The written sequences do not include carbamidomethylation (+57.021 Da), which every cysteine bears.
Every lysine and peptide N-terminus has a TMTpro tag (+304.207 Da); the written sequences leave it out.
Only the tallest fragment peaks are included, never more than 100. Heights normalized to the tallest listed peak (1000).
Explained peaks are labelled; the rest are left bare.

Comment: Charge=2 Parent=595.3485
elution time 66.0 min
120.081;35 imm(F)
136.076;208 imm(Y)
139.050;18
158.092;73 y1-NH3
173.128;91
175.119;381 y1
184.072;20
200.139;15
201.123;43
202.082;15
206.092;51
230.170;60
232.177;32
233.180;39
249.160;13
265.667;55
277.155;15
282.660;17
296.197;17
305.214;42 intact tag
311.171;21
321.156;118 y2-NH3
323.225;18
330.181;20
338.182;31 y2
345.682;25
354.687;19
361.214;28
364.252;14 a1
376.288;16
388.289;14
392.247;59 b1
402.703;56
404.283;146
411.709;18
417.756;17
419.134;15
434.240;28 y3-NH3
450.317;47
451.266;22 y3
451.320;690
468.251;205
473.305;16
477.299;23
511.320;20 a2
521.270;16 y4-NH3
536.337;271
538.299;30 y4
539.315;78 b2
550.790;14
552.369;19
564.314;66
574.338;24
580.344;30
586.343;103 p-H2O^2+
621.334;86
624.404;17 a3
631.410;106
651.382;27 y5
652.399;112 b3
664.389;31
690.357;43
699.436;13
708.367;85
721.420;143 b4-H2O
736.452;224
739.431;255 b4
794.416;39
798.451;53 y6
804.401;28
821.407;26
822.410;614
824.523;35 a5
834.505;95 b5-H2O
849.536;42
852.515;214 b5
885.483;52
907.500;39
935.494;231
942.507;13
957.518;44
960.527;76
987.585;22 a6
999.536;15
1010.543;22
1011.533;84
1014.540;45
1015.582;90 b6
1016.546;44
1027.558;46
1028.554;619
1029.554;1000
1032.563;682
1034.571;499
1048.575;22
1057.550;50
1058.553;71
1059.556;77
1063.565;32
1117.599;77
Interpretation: SFLSLYR 0.99
PTMs: only the fixed ones; Molecular formula: C50[13C]7H89N11[15N]2O14; Calculated mass: 1188.6827 Da; Explained intensity: 24%; Cleavages seen: 6 of 6; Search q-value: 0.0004; Protein: LanC-like protein 2 (Lancl2, Q9JJK2); Position in protein: 376-382; Species: Mus musculus; Termini: one end was not made by the enzyme; Residues the ladder does not order: none

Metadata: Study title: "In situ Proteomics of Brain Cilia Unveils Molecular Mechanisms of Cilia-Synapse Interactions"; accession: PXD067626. The sample derives from Mus musculus. Sample details: extract: streptavidin-enriched biotinylated proteins; fraction: fraction 11. Proteolysis: trypsin. The experiment used HCD for fragmentation.